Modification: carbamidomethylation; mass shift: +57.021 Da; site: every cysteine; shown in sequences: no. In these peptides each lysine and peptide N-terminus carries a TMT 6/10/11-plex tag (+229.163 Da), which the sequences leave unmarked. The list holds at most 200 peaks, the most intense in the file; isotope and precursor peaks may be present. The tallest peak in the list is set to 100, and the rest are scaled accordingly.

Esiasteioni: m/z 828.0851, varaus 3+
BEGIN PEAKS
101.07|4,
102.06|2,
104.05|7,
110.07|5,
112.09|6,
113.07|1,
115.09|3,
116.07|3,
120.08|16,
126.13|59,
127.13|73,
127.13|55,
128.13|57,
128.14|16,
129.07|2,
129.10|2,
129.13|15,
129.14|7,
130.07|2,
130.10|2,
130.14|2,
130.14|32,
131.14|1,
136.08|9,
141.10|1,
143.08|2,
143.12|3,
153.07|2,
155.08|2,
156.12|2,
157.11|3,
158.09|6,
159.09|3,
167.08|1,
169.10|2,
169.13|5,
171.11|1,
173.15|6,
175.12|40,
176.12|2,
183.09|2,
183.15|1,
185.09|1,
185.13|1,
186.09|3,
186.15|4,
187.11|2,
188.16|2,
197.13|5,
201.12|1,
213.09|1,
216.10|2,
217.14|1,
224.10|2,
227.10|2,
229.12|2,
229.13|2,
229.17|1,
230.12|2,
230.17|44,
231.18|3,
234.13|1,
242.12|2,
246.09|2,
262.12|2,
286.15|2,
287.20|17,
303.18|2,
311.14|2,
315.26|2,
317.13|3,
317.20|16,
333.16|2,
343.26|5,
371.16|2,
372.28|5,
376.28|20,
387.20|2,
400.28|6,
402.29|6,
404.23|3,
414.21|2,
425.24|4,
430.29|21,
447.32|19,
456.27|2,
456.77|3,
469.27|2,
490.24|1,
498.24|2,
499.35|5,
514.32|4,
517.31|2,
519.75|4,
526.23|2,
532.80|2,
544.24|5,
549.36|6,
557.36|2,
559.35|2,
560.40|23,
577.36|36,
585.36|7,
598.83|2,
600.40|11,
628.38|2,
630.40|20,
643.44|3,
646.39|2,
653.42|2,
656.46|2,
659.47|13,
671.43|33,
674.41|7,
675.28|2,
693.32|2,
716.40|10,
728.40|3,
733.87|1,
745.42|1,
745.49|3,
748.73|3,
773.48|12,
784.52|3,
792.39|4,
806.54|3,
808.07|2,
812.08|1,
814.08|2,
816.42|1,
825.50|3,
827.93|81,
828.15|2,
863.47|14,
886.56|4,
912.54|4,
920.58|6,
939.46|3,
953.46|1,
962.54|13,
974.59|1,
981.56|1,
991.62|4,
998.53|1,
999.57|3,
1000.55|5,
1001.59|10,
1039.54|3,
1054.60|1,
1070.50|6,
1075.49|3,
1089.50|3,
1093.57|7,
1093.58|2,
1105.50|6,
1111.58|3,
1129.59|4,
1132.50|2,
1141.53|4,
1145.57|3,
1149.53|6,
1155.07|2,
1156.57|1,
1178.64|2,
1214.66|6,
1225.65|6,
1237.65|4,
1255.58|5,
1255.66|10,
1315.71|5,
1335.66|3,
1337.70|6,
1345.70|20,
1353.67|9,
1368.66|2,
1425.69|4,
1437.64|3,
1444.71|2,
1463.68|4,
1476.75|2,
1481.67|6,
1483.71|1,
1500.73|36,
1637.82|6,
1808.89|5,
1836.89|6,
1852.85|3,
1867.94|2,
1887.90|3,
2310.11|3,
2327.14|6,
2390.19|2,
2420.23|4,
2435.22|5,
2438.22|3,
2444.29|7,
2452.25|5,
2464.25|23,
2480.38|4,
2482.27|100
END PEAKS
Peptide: SLFPVIDAAGDEPSADLLTQR with a potassium ion in place of a proton (+37.956 Da); the site is not settled, 45%; SIFPVIDAAGDEPSADLLTQR with a potassium ion in place of a proton (+37.956 Da); the site is not settled, 45%
Measured neutral mass: 2481.233 Da
Assignments (first sequence): y1+ 175.12, y2+ 303.18, y3+ 404.23, y4+ 517.31, y5+ 630.40, y6+ 745.42, y9+ 1000.55, y10+ 1129.59, y14+ 1481.67, y18++ 953.46, b1+ 317.20, b2+ 430.29, b3+ 577.36, b4+ 674.41, b5+ 773.48, b6+ 886.56, b7+ 1001.59, b11+ 1353.67, b16+ 1852.85, y1-H2O+ 157.11, y1-NH3+ 158.09, y2-NH3+ 286.15, y3-NH3+ 387.20, y6-NH3+ 728.40, y10-H2O+ 1111.58, y18-H2O+ 1887.90, b3-H2O+ 559.35, b11-H2O+ 1335.66, a2+ 402.29, a3+ 549.36, a5+ 745.49, precursor+ 2482.27, internal-PSAD 371.16, internal-PVID 425.24, Q immonium 101.07, E immonium 102.06, R-NH3 immonium 112.09, F immonium 120.08, cleaved tag 230.17, reporter ion 126.13, reporter ion 127.13, reporter ion 127.13, reporter ion 128.13, reporter ion 128.14, reporter ion 129.13, reporter ion 129.14, reporter ion 130.14, reporter ion 130.14, reporter ion 131.14, y1+ M+1 176.12, cleaved tag M+1 231.18

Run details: The sample comes from Cupriavidus necator H16. The study examines how Cupriavidus necator H16 responds to nitrogen limitation, which induces PHA bioplastic production. Cells were grown 48 h in minimal gluconate medium with full or limited ammonium. They were compared by expression proteomics and by TMT-labelled thermal proteome profiling of intact cells across a heat gradient. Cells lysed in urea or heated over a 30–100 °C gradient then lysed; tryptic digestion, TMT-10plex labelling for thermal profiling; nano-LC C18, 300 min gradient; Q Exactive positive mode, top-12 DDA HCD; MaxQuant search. Conditions of this sample: strain: H16; material: cells. The peptides come from proteins digested with trypsin. MS instrument: Q Exactive. Fragment peaks have been charge-reduced to 1+ wherever their charge could be determined.